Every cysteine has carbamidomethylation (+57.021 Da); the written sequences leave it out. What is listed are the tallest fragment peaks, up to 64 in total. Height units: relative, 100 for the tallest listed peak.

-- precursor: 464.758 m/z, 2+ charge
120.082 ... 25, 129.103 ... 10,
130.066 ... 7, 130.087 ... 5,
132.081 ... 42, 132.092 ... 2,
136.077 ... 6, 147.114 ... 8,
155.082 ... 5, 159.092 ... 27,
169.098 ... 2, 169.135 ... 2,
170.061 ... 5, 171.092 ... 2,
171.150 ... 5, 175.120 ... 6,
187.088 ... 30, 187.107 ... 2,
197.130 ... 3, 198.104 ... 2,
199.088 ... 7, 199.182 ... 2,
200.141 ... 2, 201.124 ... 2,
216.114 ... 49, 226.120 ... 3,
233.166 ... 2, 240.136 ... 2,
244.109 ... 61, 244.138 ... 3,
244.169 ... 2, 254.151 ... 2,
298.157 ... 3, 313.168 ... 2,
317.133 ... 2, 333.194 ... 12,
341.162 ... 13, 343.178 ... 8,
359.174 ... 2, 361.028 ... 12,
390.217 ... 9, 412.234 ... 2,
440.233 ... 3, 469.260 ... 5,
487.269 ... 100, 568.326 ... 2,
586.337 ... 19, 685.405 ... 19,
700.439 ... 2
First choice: GWVVPGWK
Confidence: very high, 99%
Mods: none | Formula: C47H65N11O9 | Matched intensity: 67% | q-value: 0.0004 | Precursor neutral mass: 927.501 Da | Stretches of unproven order: G1-W2
Peak annotations: y1-H2O (129.103) | y1-NH3 (130.087) | y1 (147.114) | PG internal (155.082) | imm W (159.092) | VP-CO internal (169.135) | VP internal (197.130) | a2 (216.114) | b2 (244.109) | y4^2+ (244.138) | VPG internal (254.151) | y2 (333.194) | PGW internal (341.162) | b3 (343.178) | y3 (390.217) | VPGW internal (440.233) | y4-H2O (469.260) | y4 (487.269) | y5 (586.337) | y6 (685.405)

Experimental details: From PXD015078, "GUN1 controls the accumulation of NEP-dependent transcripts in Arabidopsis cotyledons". The specimen is from Arabidopsis thaliana. Digestion: trypsin. The peptides were measured on Q Exactive.